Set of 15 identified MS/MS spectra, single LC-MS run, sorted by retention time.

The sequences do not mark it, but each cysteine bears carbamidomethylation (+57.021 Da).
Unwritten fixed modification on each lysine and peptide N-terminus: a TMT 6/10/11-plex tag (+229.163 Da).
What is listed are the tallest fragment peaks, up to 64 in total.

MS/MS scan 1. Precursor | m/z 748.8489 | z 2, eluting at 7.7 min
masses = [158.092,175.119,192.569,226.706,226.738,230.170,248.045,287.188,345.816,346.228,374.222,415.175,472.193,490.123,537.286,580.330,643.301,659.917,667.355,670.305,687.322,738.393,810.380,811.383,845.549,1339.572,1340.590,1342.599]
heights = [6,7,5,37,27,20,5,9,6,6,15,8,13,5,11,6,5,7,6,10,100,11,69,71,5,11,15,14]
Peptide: GSYASDPTGPCR
Assignment confidence: 90%
Competing matches: nothing close
Modifications: only the fixed ones
Molecular formula: C59[13C]4H98N17[15N]O22S
Theoretical neutral mass: 1495.6928 Da
Fragment ions: 158.092 y1-NH3, 175.119 y1, 230.170 whole tag, 287.188 b1, 346.228 a2, 374.222 b2, 415.175 y3-NH3, 472.193 y4-NH3, 537.286 b3, 687.322 y6, 810.380 b6, 811.383 b6 M+1

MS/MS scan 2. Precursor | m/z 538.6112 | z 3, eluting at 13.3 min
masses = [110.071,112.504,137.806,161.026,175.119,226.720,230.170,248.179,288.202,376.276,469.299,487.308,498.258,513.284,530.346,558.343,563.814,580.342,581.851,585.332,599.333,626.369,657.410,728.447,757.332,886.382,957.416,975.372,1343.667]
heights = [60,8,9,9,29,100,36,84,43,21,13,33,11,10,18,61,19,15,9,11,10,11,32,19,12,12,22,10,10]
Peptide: GLSAVAEGCHDLR
Assignment confidence: 99%
Competing matches: nothing close
Modifications: only the fixed ones
Molecular formula: C64[13C]4H113N20[15N]O22S
Theoretical neutral mass: 1612.8194 Da
Organism: Arabidopsis thaliana
Fragment ions: 110.071 Imm-H, 175.119 y1, 230.170 whole tag, 288.202 y2, 469.299 b3-H2O, 487.308 b3, 530.346 a4, 558.343 b4, 657.410 b5, 728.447 b6, 757.332 y6, 886.382 y7, 957.416 y8

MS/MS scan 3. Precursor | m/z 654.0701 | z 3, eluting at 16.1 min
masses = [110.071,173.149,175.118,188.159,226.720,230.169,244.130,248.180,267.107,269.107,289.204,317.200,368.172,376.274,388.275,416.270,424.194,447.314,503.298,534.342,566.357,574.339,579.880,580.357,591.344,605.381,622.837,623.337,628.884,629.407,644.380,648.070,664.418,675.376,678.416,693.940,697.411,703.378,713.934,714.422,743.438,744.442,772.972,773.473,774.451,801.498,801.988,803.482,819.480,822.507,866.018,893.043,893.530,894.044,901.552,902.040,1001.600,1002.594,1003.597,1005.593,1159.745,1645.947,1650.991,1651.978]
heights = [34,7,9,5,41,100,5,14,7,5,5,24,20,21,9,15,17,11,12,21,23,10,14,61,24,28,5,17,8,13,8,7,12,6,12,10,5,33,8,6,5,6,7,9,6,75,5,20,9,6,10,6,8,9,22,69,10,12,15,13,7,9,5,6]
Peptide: SVSAEVKPVASAK
Assignment confidence: 99%
Competing matches: nothing close
Modifications: only the fixed ones
Molecular formula: C79[13C]12H157N18[15N]3O25
Theoretical neutral mass: 1959.1973 Da
Fragment ions: 230.169 whole tag, 289.204 a1, 317.200 b1, 376.274 y1, 388.275 a2, 416.270 b2, 447.314 y2, 503.298 b3, 534.342 y3, 574.339 b4, 579.880 y7++, 580.357 b7++, 605.381 y4, 628.884 b8++, 629.407 y8++, 648.070 precursor-H2O+++, 675.376 a5, 678.416 b9++, 693.940 y9++, 703.378 b5, 713.934 b10++, 772.972 y11++, 773.473 y11++ M+1, 801.498 y6, 822.507 y12++

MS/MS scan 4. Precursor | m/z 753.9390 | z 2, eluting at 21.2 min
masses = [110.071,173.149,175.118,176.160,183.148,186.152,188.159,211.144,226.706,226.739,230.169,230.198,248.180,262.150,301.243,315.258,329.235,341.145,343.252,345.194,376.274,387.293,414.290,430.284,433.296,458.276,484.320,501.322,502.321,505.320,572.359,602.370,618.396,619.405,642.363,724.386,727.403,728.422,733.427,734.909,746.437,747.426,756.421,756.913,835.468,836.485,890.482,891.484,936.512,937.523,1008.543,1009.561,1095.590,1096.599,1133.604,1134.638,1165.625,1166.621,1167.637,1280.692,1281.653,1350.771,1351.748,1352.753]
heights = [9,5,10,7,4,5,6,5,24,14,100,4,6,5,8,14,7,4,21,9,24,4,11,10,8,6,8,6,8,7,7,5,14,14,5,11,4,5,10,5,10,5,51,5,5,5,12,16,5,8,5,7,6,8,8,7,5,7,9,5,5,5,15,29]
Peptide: LASATTDLEK
Assignment confidence: 99%
Competing matches: nothing close
Modifications: only the fixed ones
Molecular formula: C60[13C]8H117N13[15N]2O22
Theoretical neutral mass: 1505.8707 Da
Organism: Arabidopsis thaliana
Fragment ions: 230.169 whole tag, 315.258 a1, 343.252 b1, 376.274 y1, 414.290 b2, 501.322 b3, 505.320 y2, 572.359 b4, 618.396 y3, 733.427 y4

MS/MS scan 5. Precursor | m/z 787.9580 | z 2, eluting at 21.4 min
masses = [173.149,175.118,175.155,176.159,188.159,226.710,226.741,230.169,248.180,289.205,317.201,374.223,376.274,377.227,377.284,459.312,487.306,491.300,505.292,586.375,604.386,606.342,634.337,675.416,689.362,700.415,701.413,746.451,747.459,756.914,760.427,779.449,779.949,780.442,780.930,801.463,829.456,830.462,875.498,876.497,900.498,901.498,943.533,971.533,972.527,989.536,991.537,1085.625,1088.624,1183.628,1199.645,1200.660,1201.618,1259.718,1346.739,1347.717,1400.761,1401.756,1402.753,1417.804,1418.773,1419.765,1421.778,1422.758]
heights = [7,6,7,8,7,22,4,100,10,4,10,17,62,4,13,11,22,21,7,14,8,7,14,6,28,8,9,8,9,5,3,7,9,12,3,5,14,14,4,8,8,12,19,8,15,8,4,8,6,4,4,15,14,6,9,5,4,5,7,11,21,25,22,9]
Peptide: SGLVNEAAIDK
Assignment confidence: 99%
Competing matches: nothing close
Modifications: only the fixed ones
Molecular formula: C63[13C]8H121N15[15N]2O22
Theoretical neutral mass: 1573.9081 Da
Fragment ions: 230.169 whole tag, 289.205 a1, 317.201 b1, 374.223 b2, 376.274 y1, 377.284 y1 M+1, 459.312 a3, 487.306 b3, 491.300 y2, 586.375 b4, 604.386 y3, 675.416 y4, 700.415 b5, 746.451 y5, 779.449 precursor-NH3++, 779.949 precursor-NH3++ M+1, 780.442 precursor-NH3++ M+2, 801.463 a6, 829.456 b6, 830.462 b6 M+1, 875.498 y6, 900.498 b7, 943.533 a8, 971.533 b8, 972.527 y7-NH3, 989.536 y7, 1088.624 y8, 1199.645 b10

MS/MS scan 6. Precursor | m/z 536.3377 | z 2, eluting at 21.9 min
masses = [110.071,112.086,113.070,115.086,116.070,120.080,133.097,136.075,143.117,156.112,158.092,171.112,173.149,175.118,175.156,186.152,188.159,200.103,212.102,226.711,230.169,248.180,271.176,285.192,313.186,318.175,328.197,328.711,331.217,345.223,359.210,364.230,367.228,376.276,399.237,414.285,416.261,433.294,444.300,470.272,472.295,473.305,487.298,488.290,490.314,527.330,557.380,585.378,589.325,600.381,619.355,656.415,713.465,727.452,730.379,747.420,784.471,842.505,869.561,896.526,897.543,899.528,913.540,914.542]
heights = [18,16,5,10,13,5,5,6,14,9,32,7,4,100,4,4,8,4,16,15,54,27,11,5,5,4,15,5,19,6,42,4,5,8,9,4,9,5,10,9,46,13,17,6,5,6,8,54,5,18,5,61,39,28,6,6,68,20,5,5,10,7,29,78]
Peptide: ELIAAGLR
Assignment confidence: 99%
Competing matches: nothing close
Modifications: only the fixed ones
Molecular formula: C45[13C]4H87N12[15N]O13
Theoretical neutral mass: 1070.6651 Da
Fragment ions: 112.086 Imm-R-NH3, 143.117 int(GL-CO), 158.092 y1-NH3, 171.112 int(GL), 175.118 y1, 200.103 int(AAG), 230.169 whole tag, 271.176 y2-NH3, 313.186 int(IAAG), 328.197 y3-NH3, 331.217 a1, 345.223 y3, 359.210 b1, 399.237 y4-NH3, 416.261 y4, 444.300 a2, 470.272 y5-NH3, 472.295 b2, 473.305 b2 M+1, 487.298 y5, 527.330 precursor-H2O++, 557.380 a3, 585.378 b3, 600.381 y6, 656.415 b4, 713.465 y7, 727.452 b5, 784.471 b6

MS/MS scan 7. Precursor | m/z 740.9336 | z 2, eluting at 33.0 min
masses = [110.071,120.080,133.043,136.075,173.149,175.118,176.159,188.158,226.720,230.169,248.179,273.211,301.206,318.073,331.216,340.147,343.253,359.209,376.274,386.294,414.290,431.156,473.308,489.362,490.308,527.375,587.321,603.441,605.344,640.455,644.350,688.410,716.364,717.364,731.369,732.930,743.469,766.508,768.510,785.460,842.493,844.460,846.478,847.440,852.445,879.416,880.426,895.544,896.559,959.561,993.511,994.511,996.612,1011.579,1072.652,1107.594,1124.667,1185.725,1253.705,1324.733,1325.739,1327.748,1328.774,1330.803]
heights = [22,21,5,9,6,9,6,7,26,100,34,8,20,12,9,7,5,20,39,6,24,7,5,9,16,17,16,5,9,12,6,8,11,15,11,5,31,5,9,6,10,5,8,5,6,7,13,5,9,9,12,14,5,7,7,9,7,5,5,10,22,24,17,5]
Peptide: EIDEYLLK
Assignment confidence: 90%
Competing matches: nothing close
Modifications: only the fixed ones
Molecular formula: C63[13C]8H115N11[15N]2O20
Theoretical neutral mass: 1479.8590 Da
Fragment ions: 136.075 Imm-Y, 230.169 whole tag, 331.216 a1, 359.209 b1, 376.274 y1, 489.362 y2, 587.321 b3, 716.364 b4, 879.416 b5

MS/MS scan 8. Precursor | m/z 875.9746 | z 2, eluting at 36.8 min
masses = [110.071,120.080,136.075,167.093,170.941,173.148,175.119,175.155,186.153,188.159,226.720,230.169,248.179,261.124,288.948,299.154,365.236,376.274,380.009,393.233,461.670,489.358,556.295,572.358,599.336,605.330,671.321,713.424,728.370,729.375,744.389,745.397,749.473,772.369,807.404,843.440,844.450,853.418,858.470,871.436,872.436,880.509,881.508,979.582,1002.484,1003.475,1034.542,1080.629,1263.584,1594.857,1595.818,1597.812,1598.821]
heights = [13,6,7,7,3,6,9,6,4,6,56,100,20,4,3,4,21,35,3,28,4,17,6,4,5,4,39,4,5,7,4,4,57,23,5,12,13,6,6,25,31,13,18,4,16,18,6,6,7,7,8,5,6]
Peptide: YYDTVMPYLK
Assignment confidence: 99%
Competing matches: nothing close
Modifications: only the fixed ones
Molecular formula: C78[13C]8H129N13[15N]2O21S
Theoretical neutral mass: 1749.9417 Da
Fragment ions: 136.075 Imm-Y, 230.169 whole tag, 261.124 int(PY), 365.236 a1, 376.274 y1, 393.233 b1, 489.358 y2, 556.295 b2, 671.321 b3, 749.473 y4, 772.369 b4, 843.440 a5, 844.450 a5 M+1, 853.418 b5-H2O, 871.436 b5, 880.509 y5, 979.582 y6, 1002.484 b6, 1003.475 b6 M+1, 1080.629 y7

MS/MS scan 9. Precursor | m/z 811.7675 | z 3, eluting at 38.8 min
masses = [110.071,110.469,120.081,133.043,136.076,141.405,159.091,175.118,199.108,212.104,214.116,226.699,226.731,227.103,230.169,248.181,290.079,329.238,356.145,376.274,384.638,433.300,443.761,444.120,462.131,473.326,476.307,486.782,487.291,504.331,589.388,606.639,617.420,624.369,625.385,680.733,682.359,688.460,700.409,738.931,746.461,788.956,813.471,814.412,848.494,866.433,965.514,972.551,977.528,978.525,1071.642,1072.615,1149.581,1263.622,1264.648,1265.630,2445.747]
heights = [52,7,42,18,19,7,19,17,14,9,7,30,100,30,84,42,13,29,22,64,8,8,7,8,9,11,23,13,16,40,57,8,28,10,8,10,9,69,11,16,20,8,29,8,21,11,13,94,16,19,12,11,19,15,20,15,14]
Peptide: VFIVCEGDNVVPEEIQK
Assignment confidence: 99%
Competing matches: nothing close
Modifications: only the fixed ones
Molecular formula: C103[13C]8H179N23[15N]2O33S
Theoretical neutral mass: 2432.3027 Da
Fragment ions: 120.081 Imm-F, 133.043 Imm-C(cam), 199.108 int(PE-CO), 214.116 int(NV), 227.103 int(PE), 230.169 whole tag, 290.079 int(CE), 329.238 b1, 356.145 int(PEE), 376.274 y1, 462.131 int(CEGD), 476.307 b2, 486.782 y6++, 487.291 y6++ M+1, 504.331 y2, 589.388 b3, 617.420 y3, 688.460 b4, 746.461 y4, 848.494 b5, 972.551 y6, 977.528 b6, 978.525 b6 M+1, 1071.642 y7, 1149.581 b8, 1263.622 b9

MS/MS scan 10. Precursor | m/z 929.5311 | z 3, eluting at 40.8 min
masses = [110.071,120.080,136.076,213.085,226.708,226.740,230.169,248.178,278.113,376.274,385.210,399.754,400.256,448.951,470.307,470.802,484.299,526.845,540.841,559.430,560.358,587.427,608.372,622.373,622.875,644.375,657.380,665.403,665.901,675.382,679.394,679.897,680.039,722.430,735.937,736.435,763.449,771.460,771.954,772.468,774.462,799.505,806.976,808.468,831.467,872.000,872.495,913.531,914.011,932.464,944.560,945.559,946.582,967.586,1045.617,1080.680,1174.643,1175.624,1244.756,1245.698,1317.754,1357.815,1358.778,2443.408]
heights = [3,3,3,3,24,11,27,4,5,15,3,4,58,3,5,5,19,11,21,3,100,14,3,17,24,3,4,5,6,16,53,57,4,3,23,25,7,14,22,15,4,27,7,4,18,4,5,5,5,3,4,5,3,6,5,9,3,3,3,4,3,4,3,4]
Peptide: KPDPAIYNLAAETLGVDPSK
Assignment confidence: 99%
Competing matches: nothing close
Modifications: only the fixed ones
Molecular formula: C118[13C]12H211N26[15N]3O37
Theoretical neutral mass: 2785.5834 Da
Fragment ions: 136.076 Imm-Y, 213.085 int(PD), 230.169 whole tag, 278.113 int(YN), 376.274 y1, 385.210 int(LAAE), 400.256 b3++, 484.299 b5++, 540.841 b6++, 559.430 a1, 560.358 y3, 587.427 b1, 622.373 b7++, 622.875 b7++ M+1, 657.380 y4-H2O, 675.382 y4, 679.394 b8++, 679.897 b8++ M+1, 735.937 b9++, 736.435 b9++ M+1, 771.460 b10++, 771.954 b10++ M+1, 772.468 b10++ M+2, 774.462 y5, 799.505 b3, 806.976 b11++, 831.467 y6, 944.560 y7, 945.559 y7 M+1, 967.586 b5, 1045.617 y8, 1080.680 b6, 1174.643 y9, 1245.698 y10

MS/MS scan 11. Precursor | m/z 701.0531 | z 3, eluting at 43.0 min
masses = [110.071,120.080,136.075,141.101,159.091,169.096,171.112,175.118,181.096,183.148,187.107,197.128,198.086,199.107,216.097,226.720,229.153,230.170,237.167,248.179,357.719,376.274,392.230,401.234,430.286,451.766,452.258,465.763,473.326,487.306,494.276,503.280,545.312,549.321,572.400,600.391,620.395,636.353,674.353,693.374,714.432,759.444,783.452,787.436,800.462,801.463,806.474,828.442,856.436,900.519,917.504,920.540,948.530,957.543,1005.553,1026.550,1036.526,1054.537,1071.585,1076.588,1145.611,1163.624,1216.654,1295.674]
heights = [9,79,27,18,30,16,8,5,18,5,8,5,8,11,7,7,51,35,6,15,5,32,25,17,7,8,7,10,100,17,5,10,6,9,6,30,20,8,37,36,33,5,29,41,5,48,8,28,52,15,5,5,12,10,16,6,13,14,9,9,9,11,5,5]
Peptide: YGVSGYPTIQWFPK
Assignment confidence: 99%
Competing matches: nothing close
Modifications: only the fixed ones
Molecular formula: C97[13C]8H151N19[15N]2O24
Theoretical neutral mass: 2100.1450 Da
Fragment ions: 120.080 Imm-F, 136.075 Imm-Y, 159.091 Imm-W, 230.170 whole tag, 237.167 y2++, 376.274 y1, 473.326 y2, 549.321 b3, 620.395 y3, 636.353 b4, 693.374 b5, 806.474 y4, 828.442 a6, 856.436 b6, 917.504 y5-NH3, 1026.550 a8, 1036.526 b8-H2O, 1054.537 b8, 1295.674 b10

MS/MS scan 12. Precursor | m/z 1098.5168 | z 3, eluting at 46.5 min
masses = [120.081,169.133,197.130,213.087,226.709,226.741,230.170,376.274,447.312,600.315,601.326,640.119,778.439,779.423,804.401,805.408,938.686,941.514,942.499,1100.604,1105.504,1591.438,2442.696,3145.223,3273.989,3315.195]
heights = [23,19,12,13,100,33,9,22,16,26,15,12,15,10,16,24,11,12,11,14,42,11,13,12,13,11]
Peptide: GPTDFGWDPVFQPDGYDQTYAEMAK
Assignment confidence: 90%
Competing matches: nothing close
Modifications: only the fixed ones
Molecular formula: C145[13C]8H215N31[15N]2O46S
Theoretical neutral mass: 3292.5429 Da
Fragment ions: 120.081 Imm-F, 230.170 whole tag, 376.274 y1, 447.312 y2, 600.315 b4, 601.326 b4 M+1, 778.439 y5, 804.401 b6, 941.514 y6, 1105.504 b8

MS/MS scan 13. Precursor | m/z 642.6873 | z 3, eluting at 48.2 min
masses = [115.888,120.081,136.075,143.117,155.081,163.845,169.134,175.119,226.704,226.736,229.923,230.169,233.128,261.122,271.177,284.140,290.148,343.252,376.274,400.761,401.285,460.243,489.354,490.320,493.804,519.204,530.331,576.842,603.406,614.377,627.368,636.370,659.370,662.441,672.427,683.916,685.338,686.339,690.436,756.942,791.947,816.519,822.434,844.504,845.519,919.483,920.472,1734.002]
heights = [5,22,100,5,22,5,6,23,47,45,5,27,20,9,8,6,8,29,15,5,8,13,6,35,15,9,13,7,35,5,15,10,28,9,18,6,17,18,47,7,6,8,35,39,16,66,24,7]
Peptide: LFLSPGYPYEEILR
Assignment confidence: 99%
Competing matches: nothing close
Modifications: only the fixed ones
Molecular formula: C90[13C]4H141N18[15N]O24
Theoretical neutral mass: 1925.0501 Da
Fragment ions: 120.081 Imm-F, 136.075 Imm-Y, 155.081 int(PG), 175.119 y1, 230.169 whole tag, 233.128 int(YP-CO), 261.122 int(YP), 271.177 y2-NH3, 343.252 b1, 401.285 y3, 460.243 y7++, 490.320 b2, 519.204 int(PYEE), 530.331 y4, 603.406 b3, 659.370 y5, 662.441 a4, 672.427 b4-H2O, 690.436 b4, 816.519 a6, 822.434 y6, 844.504 b6, 845.519 b6 M+1, 919.483 y7, 920.472 y7 M+1

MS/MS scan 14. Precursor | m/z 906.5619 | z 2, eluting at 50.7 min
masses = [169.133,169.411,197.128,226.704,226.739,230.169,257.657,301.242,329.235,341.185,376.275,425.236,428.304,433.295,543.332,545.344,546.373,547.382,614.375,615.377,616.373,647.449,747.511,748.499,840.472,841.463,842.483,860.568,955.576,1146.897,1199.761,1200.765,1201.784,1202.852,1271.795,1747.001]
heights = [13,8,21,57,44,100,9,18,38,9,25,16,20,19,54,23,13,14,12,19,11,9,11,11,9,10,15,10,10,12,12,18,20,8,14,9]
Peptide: VVDAPEILTVLGK
Assignment confidence: 99%
Competing matches: nothing close
Modifications: only the fixed ones
Molecular formula: C78[13C]8H148N16[15N]2O23
Theoretical neutral mass: 1811.1174 Da
Organism: Arabidopsis thaliana
Fragment ions: 230.169 whole tag, 301.242 a1, 329.235 b1, 376.275 y1, 428.304 b2, 433.295 y2, 543.332 b3, 546.373 y3, 614.375 b4, 840.472 b6

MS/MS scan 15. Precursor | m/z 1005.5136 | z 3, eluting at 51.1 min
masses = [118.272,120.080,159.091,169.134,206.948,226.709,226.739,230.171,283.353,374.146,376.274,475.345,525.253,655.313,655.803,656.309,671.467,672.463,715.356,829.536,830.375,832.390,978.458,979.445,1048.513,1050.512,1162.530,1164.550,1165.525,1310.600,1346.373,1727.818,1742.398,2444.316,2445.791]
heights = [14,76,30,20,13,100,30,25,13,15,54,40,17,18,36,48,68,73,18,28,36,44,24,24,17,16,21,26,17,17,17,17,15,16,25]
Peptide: DANNADFANFLQWYSQAGTPVVK
Assignment confidence: 90%
Competing matches: nothing close
Modifications: only the fixed ones
Molecular formula: C132[13C]8H206N32[15N]2O40
Theoretical neutral mass: 3013.5340 Da
Fragment ions: 120.080 Imm-F, 159.091 Imm-W, 230.171 whole tag, 376.274 y1, 475.345 y2, 671.467 y4, 715.356 b5, 829.536 y6, 830.375 b6, 1162.530 b9

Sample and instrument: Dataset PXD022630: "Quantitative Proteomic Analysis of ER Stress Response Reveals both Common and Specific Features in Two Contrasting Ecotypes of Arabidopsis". Organism(s): Arabidopsis thaliana. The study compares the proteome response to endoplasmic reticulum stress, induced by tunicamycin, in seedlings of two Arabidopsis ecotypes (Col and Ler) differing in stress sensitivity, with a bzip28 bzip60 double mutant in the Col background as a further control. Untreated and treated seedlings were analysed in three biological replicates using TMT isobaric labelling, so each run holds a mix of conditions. Experimental condition: material: whole seedlings. The proteins were cleaved with trypsin. Note that the data were acquired on Q Exactive with HCD fragmentation.